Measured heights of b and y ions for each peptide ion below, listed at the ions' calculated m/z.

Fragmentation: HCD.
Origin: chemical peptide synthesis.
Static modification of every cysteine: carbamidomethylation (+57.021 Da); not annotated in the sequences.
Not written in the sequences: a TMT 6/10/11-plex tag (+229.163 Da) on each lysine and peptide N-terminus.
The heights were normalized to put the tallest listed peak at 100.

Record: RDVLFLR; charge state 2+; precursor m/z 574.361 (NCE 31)
175.119   100.0 = y1;
288.203   4.0 = y2;
357.229   2.0 = b4++;
386.271   29.0 = b1;
430.763   11.0 = b5++;
435.271   3.0 = y3;
487.305   16.0 = b6++;
501.298   37.0 = b2;
548.355   4.0 = y4;
600.367   3.0 = b3;
647.424   49.0 = y5;
713.451   6.0 = b4;
762.451   46.0 = y6;
860.519   20.0 = b5;
973.603   65.0 = b6

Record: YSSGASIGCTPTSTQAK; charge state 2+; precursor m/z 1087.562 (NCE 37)
376.276   71.0 = y1;
393.234   53.0 = b1;
447.313   54.0 = y2;
480.266   33.0 = b2;
567.298   26.0 = b3;
575.371   31.0 = y3;
624.319   34.0 = b4;
676.419   26.0 = y4;
695.356   51.0 = b5;
763.451   29.0 = y5;
782.388   100.0 = b6;
864.499   4.0 = y6;
895.472   37.0 = b7;
952.494   19.0 = b8;
961.552   89.0 = y7;
1062.599   15.0 = y8;
1112.524   26.0 = b9;
1213.572   27.0 = b10;
1279.651   34.0 = y10;
1392.735   5.0 = y11;
1479.767   6.0 = y12

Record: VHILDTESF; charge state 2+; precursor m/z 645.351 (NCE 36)
166.086   20.0 = y1;
253.118   13.0 = y2;
329.239   17.0 = b1;
346.736   6.0 = b4++;
404.250   39.0 = b5++;
454.774   6.0 = b6++;
466.298   100.0 = b2;
519.295   3.0 = b7++;
579.382   47.0 = b3;
692.466   15.0 = b4;
807.493   21.0 = b5;
908.540   4.0 = b6;
1037.583   3.0 = b7